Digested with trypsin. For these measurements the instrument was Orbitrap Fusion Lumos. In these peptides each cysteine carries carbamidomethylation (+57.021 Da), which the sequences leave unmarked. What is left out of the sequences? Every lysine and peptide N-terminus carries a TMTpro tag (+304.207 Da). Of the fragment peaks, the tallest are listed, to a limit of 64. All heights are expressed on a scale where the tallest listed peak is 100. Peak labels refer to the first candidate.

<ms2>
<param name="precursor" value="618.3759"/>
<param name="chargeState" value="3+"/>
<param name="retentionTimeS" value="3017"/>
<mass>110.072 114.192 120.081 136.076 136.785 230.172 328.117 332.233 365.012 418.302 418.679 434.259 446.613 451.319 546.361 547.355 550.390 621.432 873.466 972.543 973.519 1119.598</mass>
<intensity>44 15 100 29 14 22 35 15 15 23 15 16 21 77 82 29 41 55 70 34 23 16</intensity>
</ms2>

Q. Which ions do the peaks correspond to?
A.
* 451.32 = y1 +K
* 550.39 = y2 +V
* 621.43 = y3 +A
* 418.30 = b1 +L
* 546.36 = b2 +Q
* 873.47 = b5 +PDD
* 972.54 = b6 +V
* 1119.60 = b7 +F
* 328.12 = internal PDD
* 120.08 = immonium F

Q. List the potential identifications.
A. LQPDDVFIAVK
Confidence: very strong, 99%

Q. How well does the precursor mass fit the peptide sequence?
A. +5.6 ppm, based on a calculated m/z of 618.3725.